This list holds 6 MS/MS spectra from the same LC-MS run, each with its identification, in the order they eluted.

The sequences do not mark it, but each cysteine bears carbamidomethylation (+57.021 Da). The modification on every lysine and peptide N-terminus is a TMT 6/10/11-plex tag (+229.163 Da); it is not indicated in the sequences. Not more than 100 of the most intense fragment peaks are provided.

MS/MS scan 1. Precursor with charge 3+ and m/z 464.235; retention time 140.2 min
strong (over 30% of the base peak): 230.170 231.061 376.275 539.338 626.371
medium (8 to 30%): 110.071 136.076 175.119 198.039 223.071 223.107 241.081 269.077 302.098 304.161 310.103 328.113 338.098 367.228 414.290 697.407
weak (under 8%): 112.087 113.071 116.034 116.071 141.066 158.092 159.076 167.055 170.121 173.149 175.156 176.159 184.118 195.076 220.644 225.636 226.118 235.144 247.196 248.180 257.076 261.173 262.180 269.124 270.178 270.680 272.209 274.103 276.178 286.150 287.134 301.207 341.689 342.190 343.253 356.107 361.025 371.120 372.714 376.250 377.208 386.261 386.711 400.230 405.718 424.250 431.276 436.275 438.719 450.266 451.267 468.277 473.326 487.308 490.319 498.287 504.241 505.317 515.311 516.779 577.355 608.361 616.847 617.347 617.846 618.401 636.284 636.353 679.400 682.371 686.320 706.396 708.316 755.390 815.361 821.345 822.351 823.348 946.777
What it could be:
1. HTVDAMAEER via the M+3 peak | 85%
Monoisotopic mass: 1386.6765 Da
Cleavages seen: 8 of 9
Organism: Chlamydomonas reinhardtii
Stretches of unproven order: A7-E8
Peaks accounted for: 110.071 is H immonium | 112.087 is R-NH3 immonium | 158.092 is y1-NH3 | 175.119 is y1 | 184.118 is b1^2 | 225.636 is b2-H2O^2 | 230.170 is tag ion | 286.150 is y2-H2O | 287.134 is y2-NH3 | 304.161 is y2 | 341.689 is b4^2 | 342.190 is b4^2+i | 367.228 is b1 | 377.208 is b5^2 | 450.266 is b2-H2O | 468.277 is b2 | 504.241 is y4 | 682.371 is b4 | 821.345 is y7 | 822.351 is y7+i | 823.348 is y7+2i

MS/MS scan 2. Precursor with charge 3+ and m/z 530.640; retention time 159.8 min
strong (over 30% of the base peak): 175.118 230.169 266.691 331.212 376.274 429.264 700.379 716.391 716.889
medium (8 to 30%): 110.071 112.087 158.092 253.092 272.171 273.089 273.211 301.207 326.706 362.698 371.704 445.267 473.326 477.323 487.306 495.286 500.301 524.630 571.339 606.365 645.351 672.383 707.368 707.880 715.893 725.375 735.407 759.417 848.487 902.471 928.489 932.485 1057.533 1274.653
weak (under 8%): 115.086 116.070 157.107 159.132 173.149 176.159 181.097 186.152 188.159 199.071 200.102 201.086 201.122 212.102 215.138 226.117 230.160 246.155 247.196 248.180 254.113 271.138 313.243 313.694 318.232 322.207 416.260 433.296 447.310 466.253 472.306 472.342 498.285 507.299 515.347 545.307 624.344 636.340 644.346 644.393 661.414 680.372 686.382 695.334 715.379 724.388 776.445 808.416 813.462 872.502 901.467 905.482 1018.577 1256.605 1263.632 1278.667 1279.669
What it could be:
1. AQAAEIDEKR via the M+1 peak | 99%
Monoisotopic mass: 1587.8986 Da
Cleavages seen: 9 of 9
Organism: Chlamydomonas reinhardtii
Stretches of unproven order: none
Peaks accounted for: 112.087 is R-NH3 immonium | 157.107 is y1-H2O | 158.092 is y1-NH3 | 175.118 is y1 | 200.102 is int QA | 201.086 is int AE | 230.169 is tag ion | 266.691 is y2^2 | 271.138 is int QAA | 273.211 is a1 | 301.207 is b1 | 322.207 is y3-H2O^2 | 331.212 is y3^2 | 429.264 is b2 | 445.267 is y5^2 | 472.306 is a3 | 487.306 is int EK | 500.301 is b3 | 515.347 is y2-NH3 | 524.630 is precursor-NH3^3 | 545.307 is y7^2 | 571.339 is b4 | 636.340 is y9-NH3^2 | 644.393 is y3-NH3 | 661.414 is y3 | 672.383 is a5 | 700.379 is b5 | 759.417 is y4-NH3 | 776.445 is y4 | 813.462 is b6 | 872.502 is y5-NH3 | 928.489 is b7 | 1018.577 is y6 | 1057.533 is b8

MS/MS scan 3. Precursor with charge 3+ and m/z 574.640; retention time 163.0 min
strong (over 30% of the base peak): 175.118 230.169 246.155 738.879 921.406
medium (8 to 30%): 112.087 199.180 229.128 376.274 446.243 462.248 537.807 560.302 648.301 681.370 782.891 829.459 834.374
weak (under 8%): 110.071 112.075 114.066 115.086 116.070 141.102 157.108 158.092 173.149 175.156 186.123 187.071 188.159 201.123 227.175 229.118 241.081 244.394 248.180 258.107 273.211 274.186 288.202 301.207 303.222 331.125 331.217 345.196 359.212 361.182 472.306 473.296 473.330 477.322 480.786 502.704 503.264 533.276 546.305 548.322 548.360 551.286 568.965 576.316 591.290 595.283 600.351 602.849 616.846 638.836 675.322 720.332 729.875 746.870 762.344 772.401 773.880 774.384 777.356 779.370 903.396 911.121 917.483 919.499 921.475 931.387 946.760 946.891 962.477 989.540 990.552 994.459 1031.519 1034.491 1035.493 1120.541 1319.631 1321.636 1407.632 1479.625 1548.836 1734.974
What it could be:
1. TDSN(deam)NKLEDAR | 99%
Monoisotopic mass: 1720.8997 Da
Cleavages seen: 10 of 10
Organism: Chlamydomonas reinhardtii
Stretches of unproven order: none
Peaks accounted for: 112.087 is R-NH3 immonium | 157.108 is y1-H2O | 158.092 is y1-NH3 | 175.118 is y1 | 187.071 is int DA | 229.128 is y2-NH3 | 230.169 is tag ion | 246.155 is y2 | 303.222 is a1 | 331.217 is b1 | 361.182 is y3 | 446.243 is b2 | 472.306 is int NK | 480.786 is y6^2 | 533.276 is b3 | 537.807 is y7^2 | 560.302 is b6^2 | 568.965 is precursor-NH3^3 | 616.846 is b7^2 | 638.836 is y9^2 | 648.301 is b4 | 681.370 is b8^2 | 729.875 is b9-H2O^2 | 738.879 is b9^2 | 762.344 is b5

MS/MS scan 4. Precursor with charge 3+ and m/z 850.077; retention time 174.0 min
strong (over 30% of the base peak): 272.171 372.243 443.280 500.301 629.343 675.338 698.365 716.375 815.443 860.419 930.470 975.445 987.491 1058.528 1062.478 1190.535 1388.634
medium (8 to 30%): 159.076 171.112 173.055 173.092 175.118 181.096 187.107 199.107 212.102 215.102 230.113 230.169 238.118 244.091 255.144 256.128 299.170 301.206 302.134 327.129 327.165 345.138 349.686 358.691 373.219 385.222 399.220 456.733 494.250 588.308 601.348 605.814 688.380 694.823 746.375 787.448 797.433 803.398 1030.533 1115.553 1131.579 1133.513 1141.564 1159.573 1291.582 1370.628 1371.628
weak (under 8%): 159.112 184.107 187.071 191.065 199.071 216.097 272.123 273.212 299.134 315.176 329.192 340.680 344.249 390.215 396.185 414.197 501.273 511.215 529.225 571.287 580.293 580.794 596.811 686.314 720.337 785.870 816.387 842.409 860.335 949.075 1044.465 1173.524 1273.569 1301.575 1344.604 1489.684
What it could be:
1. AAAGESVDGATPTGASDGGASSQTPR via the M+1 peak | 99%
Monoisotopic mass: 2546.2048 Da
Cleavages seen: 25 of 25
Organism: Chlamydomonas reinhardtii
Stretches of unproven order: none
Peaks accounted for: 159.076 is int TG | 159.112 is int SV-CO | 171.112 is int TP-CO | 173.055 is int DG | 173.092 is int AT | 175.118 is y1 | 181.096 is int TP-H2O | 187.071 is int GE | 187.107 is int SV | 199.107 is int TP | 212.102 is int QT-H2O | 215.102 is int VD | 216.097 is int SQ | 230.113 is int QT | 230.169 is tag ion | 238.118 is int PTG-H2O | 244.091 is int DGA | 255.144 is y2-NH3 | 256.128 is int PTG | 272.123 is int VDG | 272.171 is y2 | 273.212 is a1 | 301.206 is b1 | 302.134 is int SVD | 327.165 is int QTP | 344.249 is a2 | 345.138 is int AGES | 372.243 is b2 | 373.219 is y3 | 414.197 is int SQTP | 443.280 is b3 | 500.301 is b4 | 501.273 is y4 | 529.225 is int PTGASD | 571.287 is y5-NH3 | 588.308 is y5 | 601.348 is a5 | 629.343 is b5 | 675.338 is y6 | 686.314 is y15-NH3^2 | 688.380 is a6 | 694.823 is y15^2 | 698.365 is b6-H2O | 716.375 is b6 | 746.375 is y7 | 787.448 is a7 | 797.433 is b7-H2O | 803.398 is y8 | 815.443 is b7 | 842.409 is y9-H2O | 860.419 is y9 | 930.470 is b8 | 975.445 is y10 | 987.491 is b9 | 1030.533 is a10 | 1044.465 is y11-H2O | 1058.528 is b10 | 1062.478 is y11 | 1131.579 is a11 | 1133.513 is y12 | 1141.564 is b11-H2O | 1159.573 is b11 | 1190.535 is y13 | 1273.569 is y14-H2O | 1291.582 is y14 | 1370.628 is y15-H2O | 1371.628 is y15-H2O+i | 1388.634 is y15 | 1489.684 is y16

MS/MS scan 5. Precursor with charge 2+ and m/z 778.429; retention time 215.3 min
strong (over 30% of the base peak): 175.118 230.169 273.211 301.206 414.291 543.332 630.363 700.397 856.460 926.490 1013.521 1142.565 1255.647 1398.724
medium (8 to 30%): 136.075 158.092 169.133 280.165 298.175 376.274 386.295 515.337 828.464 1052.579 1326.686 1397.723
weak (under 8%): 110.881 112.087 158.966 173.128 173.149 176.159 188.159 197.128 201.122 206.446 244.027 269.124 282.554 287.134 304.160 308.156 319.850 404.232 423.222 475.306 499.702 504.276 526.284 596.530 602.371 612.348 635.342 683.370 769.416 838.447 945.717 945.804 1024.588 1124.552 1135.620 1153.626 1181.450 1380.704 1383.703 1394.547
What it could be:
1. AIESPEPVTVER | 99%
Monoisotopic mass: 1554.8456 Da
Cleavages seen: 9 of 11
Stretches of unproven order: P5-E6, P7-V8
Peaks accounted for: 112.087 is R-NH3 immonium | 158.092 is y1-NH3 | 169.133 is int PV-CO | 173.128 is int VT-CO | 175.118 is y1 | 197.128 is int PV | 201.122 is int VT | 230.169 is tag ion | 273.211 is a1 | 280.165 is int PVT-H2O | 287.134 is y2-NH3 | 298.175 is int PVT | 301.206 is b1 | 304.160 is y2 | 386.295 is a2 | 414.291 is b2 | 423.222 is int PEPV | 504.276 is y4 | 515.337 is a3 | 526.284 is int PVTVE | 543.332 is b3 | 602.371 is a4 | 612.348 is b4-H2O | 630.363 is b4 | 683.370 is y6-NH3 | 700.397 is y6 | 769.416 is precursor-H2O^2 | 828.464 is a6 | 838.447 is b6-H2O | 856.460 is b6 | 926.490 is y8 | 1013.521 is y9 | 1024.588 is a8 | 1052.579 is b8 | 1124.552 is y10-H2O | 1135.620 is b9-H2O | 1142.565 is y10 | 1153.626 is b9 | 1255.647 is y11

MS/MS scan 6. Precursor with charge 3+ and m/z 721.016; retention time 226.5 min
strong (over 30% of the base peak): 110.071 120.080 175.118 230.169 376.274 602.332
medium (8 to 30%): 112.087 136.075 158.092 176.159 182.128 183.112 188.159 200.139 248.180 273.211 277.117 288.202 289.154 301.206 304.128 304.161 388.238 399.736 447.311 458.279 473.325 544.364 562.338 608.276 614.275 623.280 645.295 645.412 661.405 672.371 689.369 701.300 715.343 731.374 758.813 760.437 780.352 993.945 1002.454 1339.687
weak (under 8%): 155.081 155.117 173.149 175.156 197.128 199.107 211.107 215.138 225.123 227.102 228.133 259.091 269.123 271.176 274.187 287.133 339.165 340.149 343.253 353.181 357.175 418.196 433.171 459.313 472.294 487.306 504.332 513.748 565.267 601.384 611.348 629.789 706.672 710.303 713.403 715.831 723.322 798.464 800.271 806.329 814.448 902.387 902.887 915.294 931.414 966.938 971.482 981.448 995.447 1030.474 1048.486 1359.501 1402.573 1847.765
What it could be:
1. ASVDEFQEEDDTPAK with a sodium ion in place of a proton (+21.982 Da); the site is not settled | 90%
Organism: Chlamydomonas reinhardtii
Peaks accounted for: 120.080 is F immonium | 230.169 is tag ion | 273.211 is a1 | 301.206 is b1 | 376.274 is y1 | 388.238 is b2 | 447.311 is y2 | 459.313 is a3 | 487.306 is b3 | 513.748 is y7^2 | 544.364 is y3 | 602.332 is b4 | 645.412 is y4 | 715.343 is precursor-NH3^3 | 715.831 is y10^2 | 731.374 is b5 | 760.437 is y5 | 780.352 is y11^2

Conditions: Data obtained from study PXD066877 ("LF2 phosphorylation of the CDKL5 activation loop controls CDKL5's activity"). The sample was taken from Chlamydomonas reinhardtii. Conditions of this sample: method: TMT 6-plex, Q Exactive Plus. Digested with trypsin. Fragment ions were generated by HCD.